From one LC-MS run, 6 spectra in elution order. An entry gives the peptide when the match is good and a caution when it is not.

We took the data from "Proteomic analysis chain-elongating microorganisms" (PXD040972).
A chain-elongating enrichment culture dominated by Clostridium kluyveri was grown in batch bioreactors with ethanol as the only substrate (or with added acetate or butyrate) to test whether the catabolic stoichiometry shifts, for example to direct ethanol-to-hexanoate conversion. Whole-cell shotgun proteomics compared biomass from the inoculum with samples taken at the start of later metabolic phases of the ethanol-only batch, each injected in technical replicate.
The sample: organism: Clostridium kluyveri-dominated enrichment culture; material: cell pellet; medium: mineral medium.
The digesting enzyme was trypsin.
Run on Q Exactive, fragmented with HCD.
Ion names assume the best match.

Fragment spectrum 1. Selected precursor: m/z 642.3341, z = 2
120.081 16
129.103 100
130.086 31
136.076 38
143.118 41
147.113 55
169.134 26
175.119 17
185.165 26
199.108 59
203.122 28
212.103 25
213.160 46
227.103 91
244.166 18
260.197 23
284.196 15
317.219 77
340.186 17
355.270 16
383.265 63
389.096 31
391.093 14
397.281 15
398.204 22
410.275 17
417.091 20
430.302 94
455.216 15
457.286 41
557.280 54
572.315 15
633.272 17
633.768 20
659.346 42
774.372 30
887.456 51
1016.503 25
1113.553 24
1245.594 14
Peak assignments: 129.103 = y1-H2O, 130.086 = y1-NH3, 143.118 = a2, 147.113 = y1, 244.166 = y2, 340.186 = IPE internal, 455.216 = PELD internal, 457.286 = y4, 557.280 = y10^2, 572.315 = y5, 659.346 = y6, 774.372 = y7, 887.456 = y8, 1016.503 = y9, 1113.553 = y10
Proposed peptide: GIPELDSN[Deamidated]GRPK - secure
Monoisotopic mass: 1282.6517 Da | Share of listed intensity explained: 40% | Measured neutral mass: 1282.654 Da

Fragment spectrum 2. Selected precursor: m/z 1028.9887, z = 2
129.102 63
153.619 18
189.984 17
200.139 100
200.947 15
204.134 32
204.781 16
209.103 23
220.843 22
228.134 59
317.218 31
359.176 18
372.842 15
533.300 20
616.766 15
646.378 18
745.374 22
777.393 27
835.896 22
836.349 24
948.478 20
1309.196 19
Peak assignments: 129.102 = y1-H2O, 200.139 = a2, 204.134 = y2, 228.134 = b2, 317.218 = y3, 359.176 = b3, 745.374 = y7-NH3, 948.478 = y8
Proposed peptide: NIMEKDDVYWQTSELGK with an M+1 precursor - probable
Monoisotopic mass: 2054.9619 Da | Share of listed intensity explained: 56% | Measured neutral mass: 2055.963 Da (M+1 peak)

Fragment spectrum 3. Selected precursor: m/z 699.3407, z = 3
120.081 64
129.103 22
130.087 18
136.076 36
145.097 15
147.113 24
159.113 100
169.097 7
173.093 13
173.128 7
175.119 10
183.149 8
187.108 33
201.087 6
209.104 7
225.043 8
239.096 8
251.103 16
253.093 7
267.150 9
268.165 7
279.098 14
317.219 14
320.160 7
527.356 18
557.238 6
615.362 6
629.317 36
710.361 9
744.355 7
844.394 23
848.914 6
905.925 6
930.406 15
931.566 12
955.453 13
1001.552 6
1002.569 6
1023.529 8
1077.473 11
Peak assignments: 129.103 = y1-H2O, 130.087 = y1-NH3, 136.076 = Y immonium, 147.113 = y1, 159.113 = y3^2, 169.097 = b2-H2O, 187.108 = b2, 209.104 = AH internal, 251.103 = YS internal, 268.165 = b3-H2O, 317.219 = y3, 527.356 = y5, 905.925 = y16^2, 955.453 = y17^2, 1001.552 = y9
Proposed peptide: SVVDAHDYSVSC[Carbamidomethyl]NLPIGLK, carrying a sodium ion in place of a proton (+21.982 Da) at an undetermined site - uncertain
Measured neutral mass: 2095.000 Da

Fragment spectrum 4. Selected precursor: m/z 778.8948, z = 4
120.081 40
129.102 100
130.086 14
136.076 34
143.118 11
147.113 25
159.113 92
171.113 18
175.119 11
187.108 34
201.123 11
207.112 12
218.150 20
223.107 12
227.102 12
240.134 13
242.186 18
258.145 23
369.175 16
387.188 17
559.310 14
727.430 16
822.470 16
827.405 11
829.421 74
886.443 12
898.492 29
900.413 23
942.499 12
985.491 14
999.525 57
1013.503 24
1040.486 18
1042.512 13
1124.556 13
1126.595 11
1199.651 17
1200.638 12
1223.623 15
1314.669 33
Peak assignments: 129.102 = y1-H2O, 130.086 = y1-NH3, 136.076 = Y immonium, 147.113 = y1, 159.113 = y3^2, 187.108 = b2, 201.123 = y2-NH3, 218.150 = y2, 240.134 = b3-H2O, 258.145 = b3, 822.470 = y7, 900.413 = b8, 1013.503 = b9, 1126.595 = b10
Proposed peptide: SVAYIDHNILQSGPENADDHLYIQTVAK with an M+1 precursor - favoured; else SVAYIDHNILQSGPEN[Deamidated]ADDHLYIQTVAK - outside chance
Measured neutral mass: 3111.550 Da (M+1 peak)

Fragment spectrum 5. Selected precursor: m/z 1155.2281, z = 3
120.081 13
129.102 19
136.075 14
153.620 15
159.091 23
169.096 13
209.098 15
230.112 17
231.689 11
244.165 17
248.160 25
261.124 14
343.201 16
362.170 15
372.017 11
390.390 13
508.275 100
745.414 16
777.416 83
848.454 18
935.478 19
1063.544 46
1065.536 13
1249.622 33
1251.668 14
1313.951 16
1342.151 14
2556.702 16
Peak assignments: 120.081 = F immonium, 129.102 = y1-H2O, 136.075 = Y immonium, 159.091 = W immonium, 169.096 = AP internal, 230.112 = TQ internal, 248.160 = y2, 261.124 = PY internal, 343.201 = TQL internal, 362.170 = TPY internal, 508.275 = y4, 777.416 = y7, 848.454 = y8, 935.478 = y9, 1063.544 = y11, 1249.622 = y12
Proposed peptide: LVTQLFGDTMMIANATGC[Carbamidomethyl]SSIWGASAPATPYTK with an M+3 precursor - uncertain
Measured neutral mass: 3462.662 Da (M+3 peak)

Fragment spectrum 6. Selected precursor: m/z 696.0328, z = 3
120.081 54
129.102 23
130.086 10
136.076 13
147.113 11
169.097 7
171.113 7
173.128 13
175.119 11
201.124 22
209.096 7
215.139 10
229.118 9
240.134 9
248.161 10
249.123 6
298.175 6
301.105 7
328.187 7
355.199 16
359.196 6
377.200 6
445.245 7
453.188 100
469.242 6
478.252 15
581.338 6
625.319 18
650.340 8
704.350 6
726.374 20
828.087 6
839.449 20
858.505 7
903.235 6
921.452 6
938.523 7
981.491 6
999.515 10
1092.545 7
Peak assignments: 120.081 = F immonium, 129.102 = y1-H2O, 130.086 = y1-NH3, 147.113 = y1, 240.134 = b2-H2O, 248.161 = y2, 359.196 = y3-H2O, 377.200 = y3, 478.252 = y4, 581.338 = b5-H2O, 625.319 = y5, 726.374 = y6, 839.449 = y7, 938.523 = y8, 981.491 = b9-H2O, 999.515 = b9
Proposed peptide: EKDIIGDIDFVLTFTETK with an M+2 precursor - secure
Monoisotopic mass: 2083.0725 Da | Share of listed intensity explained: 44% | Measured neutral mass: 2085.077 Da (M+2 peak)